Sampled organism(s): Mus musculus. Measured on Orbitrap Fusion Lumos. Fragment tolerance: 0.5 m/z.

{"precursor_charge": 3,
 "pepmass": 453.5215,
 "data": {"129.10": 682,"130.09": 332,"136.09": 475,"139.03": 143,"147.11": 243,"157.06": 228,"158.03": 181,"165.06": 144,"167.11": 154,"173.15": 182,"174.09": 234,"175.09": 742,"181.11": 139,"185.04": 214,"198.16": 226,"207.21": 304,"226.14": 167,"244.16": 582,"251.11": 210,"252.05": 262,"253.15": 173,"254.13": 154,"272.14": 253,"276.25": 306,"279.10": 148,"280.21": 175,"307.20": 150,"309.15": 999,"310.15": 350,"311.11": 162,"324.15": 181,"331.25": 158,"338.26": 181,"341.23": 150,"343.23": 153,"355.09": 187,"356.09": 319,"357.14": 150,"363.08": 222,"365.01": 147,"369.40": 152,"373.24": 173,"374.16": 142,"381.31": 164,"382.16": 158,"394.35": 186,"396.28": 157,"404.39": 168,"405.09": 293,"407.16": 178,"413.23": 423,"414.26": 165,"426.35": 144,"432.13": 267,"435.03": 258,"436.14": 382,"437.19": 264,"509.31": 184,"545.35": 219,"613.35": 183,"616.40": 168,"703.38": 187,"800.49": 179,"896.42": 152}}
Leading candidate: KS(+79.97)PS(+79.97)ADSIHTR
Confidence: 95%
Modified residues: phosphorylation on S2 and phosphorylation on S4; Chemical formula: C49H85N17O24P2; Intensity explained: 20%; Protein match: Phosphatidylinositide phosphatase SAC2 (Inpp5f, Q8CDA1); Protein positions: 940-950; Organism: Mus musculus
Matched peaks:
m/z 175.09: y1
m/z 413.23: y3
m/z 276.25: y2
m/z 207.21: y3^2
m/z 157.06: y1-H2O
m/z 198.16: b2-H3PO4
m/z 509.31: y4-NH3
m/z 613.35: y5
m/z 414.26: y3 iso1
m/z 307.20: y5^2 or b5-H2O^2
m/z 279.10: b2-NH3